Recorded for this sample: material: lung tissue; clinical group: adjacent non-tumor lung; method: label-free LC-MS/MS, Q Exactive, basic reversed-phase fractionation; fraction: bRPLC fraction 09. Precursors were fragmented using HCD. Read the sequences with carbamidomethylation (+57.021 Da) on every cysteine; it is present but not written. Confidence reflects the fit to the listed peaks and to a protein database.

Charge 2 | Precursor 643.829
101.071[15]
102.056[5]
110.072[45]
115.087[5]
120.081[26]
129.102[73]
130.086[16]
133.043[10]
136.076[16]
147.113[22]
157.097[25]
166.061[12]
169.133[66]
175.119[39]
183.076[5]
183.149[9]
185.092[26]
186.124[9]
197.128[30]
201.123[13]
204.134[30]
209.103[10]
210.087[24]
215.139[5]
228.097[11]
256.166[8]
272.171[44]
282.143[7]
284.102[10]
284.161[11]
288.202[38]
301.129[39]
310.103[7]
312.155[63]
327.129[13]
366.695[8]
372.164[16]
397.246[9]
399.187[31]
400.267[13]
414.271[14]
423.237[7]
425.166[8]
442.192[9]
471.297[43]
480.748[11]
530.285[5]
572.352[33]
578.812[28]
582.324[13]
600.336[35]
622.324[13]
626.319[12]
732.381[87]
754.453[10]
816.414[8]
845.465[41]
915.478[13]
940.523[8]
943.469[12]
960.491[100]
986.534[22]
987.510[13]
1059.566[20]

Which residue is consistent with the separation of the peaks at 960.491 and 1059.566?
Observed difference: 99.075. Matching residue: valine (V). Residue mass: 99.068.

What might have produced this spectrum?
(+43.01)-SPVDICTAKPR, 99%

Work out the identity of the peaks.
133.04: imm C(cam) | 175.12: y1 | 210.09: b2-H2O | 228.10: b2 | 272.17: y2 | 312.16: internal PVD | 366.70: y6 2+ | 400.27: y3 | 423.24: y7 2+ | 442.19: b4 | 480.75: y8 2+ | 530.29: y9 2+ | 572.35: y5 | 578.81: y10 2+ | 732.38: y6 | 845.47: y7 | 943.47: y8-NH3 | 960.49: y8 | 1059.57: y9

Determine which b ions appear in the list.
b2 and b4.